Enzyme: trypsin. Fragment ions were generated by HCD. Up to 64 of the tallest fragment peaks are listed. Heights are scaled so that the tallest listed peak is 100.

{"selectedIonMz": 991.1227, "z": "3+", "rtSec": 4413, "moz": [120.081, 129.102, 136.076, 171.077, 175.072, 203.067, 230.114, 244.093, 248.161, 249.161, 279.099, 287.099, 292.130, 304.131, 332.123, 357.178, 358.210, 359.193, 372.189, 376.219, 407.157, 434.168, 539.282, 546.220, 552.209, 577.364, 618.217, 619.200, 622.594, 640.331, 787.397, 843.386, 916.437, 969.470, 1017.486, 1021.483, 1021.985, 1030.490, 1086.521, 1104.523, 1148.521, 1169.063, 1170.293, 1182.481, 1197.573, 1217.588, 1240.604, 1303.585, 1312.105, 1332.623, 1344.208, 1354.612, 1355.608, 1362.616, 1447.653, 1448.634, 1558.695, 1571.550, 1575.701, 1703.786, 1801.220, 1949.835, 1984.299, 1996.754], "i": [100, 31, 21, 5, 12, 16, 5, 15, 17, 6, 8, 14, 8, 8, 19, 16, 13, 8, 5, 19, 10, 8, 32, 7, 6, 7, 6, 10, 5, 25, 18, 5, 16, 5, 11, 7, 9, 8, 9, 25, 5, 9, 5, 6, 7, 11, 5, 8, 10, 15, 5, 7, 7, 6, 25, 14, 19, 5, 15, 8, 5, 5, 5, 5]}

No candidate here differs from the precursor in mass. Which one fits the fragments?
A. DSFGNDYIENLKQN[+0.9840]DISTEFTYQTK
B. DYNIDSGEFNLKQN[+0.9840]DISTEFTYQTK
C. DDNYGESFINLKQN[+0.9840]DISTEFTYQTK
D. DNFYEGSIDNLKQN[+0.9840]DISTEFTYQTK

A
Matching b and y ions: 17 for A, 15 for B, 14 for C and 14 for D.

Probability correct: 0.98
Fragment ions:
y2 248.161
y3 376.219
y4 539.282
y5 640.331
y6 787.397
y7 916.437
y8 1017.486
y9 1104.523
y10 1217.588
y11 1332.623
y12 1447.653
y13 1575.701
y14 1703.786
y17²⁺ 1030.490
b2 203.067
b4 407.157
b23²⁺ 1362.616
y1-H2O 129.102
y3-H2O 358.210
y3-NH3 359.193
y9-H2O 1086.521
y13-NH3 1558.695
y17-H2O²⁺ 1021.483
y17-NH3²⁺ 1021.985
b3-H2O 332.123
b6-H2O 618.217
b6-NH3 619.200
a2 175.072
int QT 230.114
int EN 244.093
int DY 279.099
int GND 287.099
int YQ 292.130
int IEN 357.178
int KQN[+0.9840] 372.189
int FGND 434.168
imm F 120.081
imm Y 136.076